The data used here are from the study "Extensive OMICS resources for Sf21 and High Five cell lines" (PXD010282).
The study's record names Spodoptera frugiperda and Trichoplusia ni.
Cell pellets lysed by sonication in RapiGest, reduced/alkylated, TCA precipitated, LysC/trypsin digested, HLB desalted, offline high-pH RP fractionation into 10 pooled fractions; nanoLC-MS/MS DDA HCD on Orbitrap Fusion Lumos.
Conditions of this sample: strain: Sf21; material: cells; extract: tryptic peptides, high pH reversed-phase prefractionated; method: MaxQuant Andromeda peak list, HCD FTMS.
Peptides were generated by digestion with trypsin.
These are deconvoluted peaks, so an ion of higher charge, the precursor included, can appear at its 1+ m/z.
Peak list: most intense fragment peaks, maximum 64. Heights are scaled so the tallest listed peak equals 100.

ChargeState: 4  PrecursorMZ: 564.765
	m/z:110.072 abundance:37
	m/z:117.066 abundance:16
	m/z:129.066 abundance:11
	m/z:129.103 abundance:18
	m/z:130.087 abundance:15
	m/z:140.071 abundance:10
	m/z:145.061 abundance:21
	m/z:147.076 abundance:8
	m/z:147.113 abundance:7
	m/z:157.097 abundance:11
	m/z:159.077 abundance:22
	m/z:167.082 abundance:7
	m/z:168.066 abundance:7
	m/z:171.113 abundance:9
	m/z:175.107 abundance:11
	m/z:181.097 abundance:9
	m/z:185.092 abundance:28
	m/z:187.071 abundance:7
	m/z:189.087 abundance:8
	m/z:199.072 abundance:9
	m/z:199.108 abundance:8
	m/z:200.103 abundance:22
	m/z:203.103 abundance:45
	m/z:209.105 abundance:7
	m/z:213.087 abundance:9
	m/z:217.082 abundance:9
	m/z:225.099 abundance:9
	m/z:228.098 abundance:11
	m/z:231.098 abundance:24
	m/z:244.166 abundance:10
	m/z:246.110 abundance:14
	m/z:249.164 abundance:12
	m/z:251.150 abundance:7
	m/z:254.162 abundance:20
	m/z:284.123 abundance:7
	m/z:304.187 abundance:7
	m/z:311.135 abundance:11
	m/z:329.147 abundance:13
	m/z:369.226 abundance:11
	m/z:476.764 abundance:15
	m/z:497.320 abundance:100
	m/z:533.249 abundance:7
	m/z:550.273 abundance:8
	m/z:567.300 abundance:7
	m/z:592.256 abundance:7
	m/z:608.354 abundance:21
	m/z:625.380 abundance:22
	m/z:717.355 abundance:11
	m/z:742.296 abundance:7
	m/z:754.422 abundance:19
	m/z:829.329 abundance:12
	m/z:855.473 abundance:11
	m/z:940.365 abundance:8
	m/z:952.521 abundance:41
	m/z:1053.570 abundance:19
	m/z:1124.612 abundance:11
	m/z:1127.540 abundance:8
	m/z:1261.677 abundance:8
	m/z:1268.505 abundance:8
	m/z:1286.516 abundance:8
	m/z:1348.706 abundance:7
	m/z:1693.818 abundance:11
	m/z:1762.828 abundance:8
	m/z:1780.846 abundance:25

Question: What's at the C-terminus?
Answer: Residue: lysine (K).

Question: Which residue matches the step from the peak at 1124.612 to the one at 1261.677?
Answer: A residue mass of 137.059, that of histidine (H), matches the observed gap of 137.065.

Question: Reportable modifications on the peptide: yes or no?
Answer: No reportable modification.

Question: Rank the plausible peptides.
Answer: SGTTESSEESHATPTEQPRPK (confident)

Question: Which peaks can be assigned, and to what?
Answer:
147.113	y1
244.166	y2
497.320	y4
249.164	y4 2+
625.380	y5
754.422	y6
855.473	y7
952.521	y8
476.764	y8 2+
1053.570	y9
1124.612	y10
1261.677	y11
1348.706	y12
1693.818	y15
1780.846	y16
145.061	b2
246.110	b3
129.103	y1-H2O
130.087	y1-NH3
608.354	y5-NH3
1762.828	y16-H2O
228.098	b3-H2O
329.147	b4-H2O
1286.516	b13-H2O
117.066	a2
159.077	int GT
171.113	int TP-CO
175.107	int TT-CO
181.097	int TP-H2O
185.092	int TT-H2O
189.087	int ES-CO
199.072	int ES-H2O
199.108	int TP
203.103	int TT
209.105	int HA
213.087	int TE-H2O
217.082	int ES
225.099	int SH
231.098	int TE
254.162	int PR
110.072	imm(H)

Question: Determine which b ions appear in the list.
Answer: b2 and b3.

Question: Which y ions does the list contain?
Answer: y1, y2, y4, y5, y6, y7, y8, y9, y10, y11, y12, y15 and y16.

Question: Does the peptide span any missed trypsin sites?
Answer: No missed sites.